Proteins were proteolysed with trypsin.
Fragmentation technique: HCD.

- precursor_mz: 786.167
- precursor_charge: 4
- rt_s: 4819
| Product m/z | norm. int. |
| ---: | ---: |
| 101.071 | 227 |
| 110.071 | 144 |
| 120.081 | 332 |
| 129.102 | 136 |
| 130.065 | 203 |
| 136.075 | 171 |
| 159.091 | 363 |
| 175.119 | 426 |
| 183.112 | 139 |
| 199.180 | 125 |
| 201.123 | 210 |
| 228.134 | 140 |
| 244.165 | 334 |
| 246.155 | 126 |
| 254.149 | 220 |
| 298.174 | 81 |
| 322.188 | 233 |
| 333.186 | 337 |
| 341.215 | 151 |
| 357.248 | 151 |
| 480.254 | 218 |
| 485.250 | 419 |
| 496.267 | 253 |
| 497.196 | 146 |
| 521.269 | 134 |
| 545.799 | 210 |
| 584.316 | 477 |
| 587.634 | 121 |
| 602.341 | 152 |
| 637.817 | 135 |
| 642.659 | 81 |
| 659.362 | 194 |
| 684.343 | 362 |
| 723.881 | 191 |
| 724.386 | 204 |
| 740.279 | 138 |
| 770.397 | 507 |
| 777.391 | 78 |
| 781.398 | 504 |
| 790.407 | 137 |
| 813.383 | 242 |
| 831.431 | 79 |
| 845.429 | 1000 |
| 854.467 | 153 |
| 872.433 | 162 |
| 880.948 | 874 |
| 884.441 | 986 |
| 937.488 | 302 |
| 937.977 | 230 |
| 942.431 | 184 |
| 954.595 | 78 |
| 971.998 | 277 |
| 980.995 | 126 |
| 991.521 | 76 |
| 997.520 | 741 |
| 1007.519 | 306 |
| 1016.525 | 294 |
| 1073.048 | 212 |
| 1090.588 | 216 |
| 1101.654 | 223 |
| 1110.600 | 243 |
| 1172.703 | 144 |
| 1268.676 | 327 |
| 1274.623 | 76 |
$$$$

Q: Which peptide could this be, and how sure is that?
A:
#1 LLRDENLHVLNEDQALSALINWVYFR (high, 99%)

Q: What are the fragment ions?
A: 845.43 is b14(2+) | 884.44 is y6 | 880.95 is b15(2+) | 997.52 is y7 | 770.40 is y5 | 781.40 is b13(2+) | 584.32 is y4 | 175.12 is y1 | 485.25 is y3 | 159.09 is imm(W) | 120.08 is imm(F) | 1268.68 is y10 | 1007.52 is b18-18(2+) | 937.49 is b16(2+) | 1016.53 is b18(2+) | 972.00 is b17-18(2+) | 496.27 is b8(2+) | 1110.60 is y8 | 322.19 is y2 | 101.07 is imm(Q) | 1090.59 is b9 | 1073.05 is b19(2+) | 545.80 is b9(2+) | 201.12 is int LS | 724.39 is b12(2+) 13C | 659.36 is b11(2+) | 723.88 is b12(2+) | 136.08 is imm(Y) | 872.43 is b15-17(2+) | 854.47 is b7 | 602.34 is b10(2+) | 341.22 is int LIN | 110.07 is imm(H) | 228.13 is int NL | 183.11 is int LS-18 | 521.27 is b13(3+) | 981.00 is b17(2+) | 199.18 is a2 | 587.63 is b15(3+) | 991.52 is b8

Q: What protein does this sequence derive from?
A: Calicin (CCIN, Q13939), residues 183 to 208.

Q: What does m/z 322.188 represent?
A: The ion y2 accounts for m/z 322.188: the last 2 residues (FR), charge 1+.

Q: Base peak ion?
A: m/z 845.429 is labelled b14(2+), which refers to the first 14 residues (LLRDENLHVLNEDQ), charge 2+.